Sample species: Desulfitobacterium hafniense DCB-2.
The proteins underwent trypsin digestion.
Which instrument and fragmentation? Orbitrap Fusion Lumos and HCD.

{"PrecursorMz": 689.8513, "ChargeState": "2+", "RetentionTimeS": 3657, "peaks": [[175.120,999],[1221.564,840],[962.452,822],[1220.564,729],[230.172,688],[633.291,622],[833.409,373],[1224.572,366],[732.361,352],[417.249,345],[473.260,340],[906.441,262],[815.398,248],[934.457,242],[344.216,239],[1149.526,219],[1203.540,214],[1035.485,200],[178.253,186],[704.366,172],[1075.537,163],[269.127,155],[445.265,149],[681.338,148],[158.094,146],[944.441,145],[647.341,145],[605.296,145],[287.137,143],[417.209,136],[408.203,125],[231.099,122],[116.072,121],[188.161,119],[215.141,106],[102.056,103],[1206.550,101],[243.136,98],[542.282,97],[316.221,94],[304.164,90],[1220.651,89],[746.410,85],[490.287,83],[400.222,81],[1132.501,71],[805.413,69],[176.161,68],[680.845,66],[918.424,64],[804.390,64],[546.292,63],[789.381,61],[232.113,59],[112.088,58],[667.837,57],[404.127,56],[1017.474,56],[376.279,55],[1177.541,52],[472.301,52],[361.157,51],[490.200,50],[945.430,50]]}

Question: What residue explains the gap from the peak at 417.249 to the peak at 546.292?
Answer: The gap equals 129.043 and corresponds to glutamate (E), which has a residue mass of 129.043.

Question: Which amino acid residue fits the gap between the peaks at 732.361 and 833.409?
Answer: Between the peaks lies a gap of 101.048, matching threonine (T), for which the residue mass is 101.048.

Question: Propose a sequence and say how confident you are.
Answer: {"[+229.1629]-NEC[+57.0215]VTEIER": "high"}

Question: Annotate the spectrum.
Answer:
| m/z | ion |
|---|---|
| 102.06 | immonium E |
| 112.09 | immonium R-NH3 |
| 158.09 | y1-NH3 |
| 175.12 | y1 |
| 215.14 | internal EI-CO |
| 230.17 | cleaved tag |
| 231.10 | internal TE |
| 243.14 | internal EI |
| 287.14 | y2-NH3 |
| 304.16 | y2 |
| 316.22 | a1 |
| 344.22 | b1 |
| 361.16 | internal C[+57.0215]VT |
| 400.22 | y3-NH3 |
| 417.25 | y3 |
| 445.27 | a2 |
| 473.26 | b2 |
| 490.20 | internal EC[+57.0215]VT |
| 546.29 | y4 |
| 605.30 | a3 |
| 633.29 | b3 |
| 647.34 | y5 |
| 680.85 | p-H2O^2+ |
| 681.34 | p-NH3^2+ |
| 704.37 | a4 |
| 732.36 | b4 |
| 746.41 | y6 |
| 805.41 | a5 |
| 815.40 | b5-H2O |
| 833.41 | b5 |
| 906.44 | y7 |
| 934.46 | a6 |
| 944.44 | b6-H2O |
| 945.43 | b6-NH3 |
| 962.45 | b6 |
| 1017.47 | y8-H2O |
| 1035.49 | y8 |
| 1075.54 | b7 |

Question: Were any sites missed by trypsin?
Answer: No site was missed.

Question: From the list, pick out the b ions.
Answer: b1, b2, b3, b4, b5, b6 and b7.

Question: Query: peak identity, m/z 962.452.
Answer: m/z: 962.452 | Ion: b6 | Description: the first 6 residues (NECVTE), charge 1+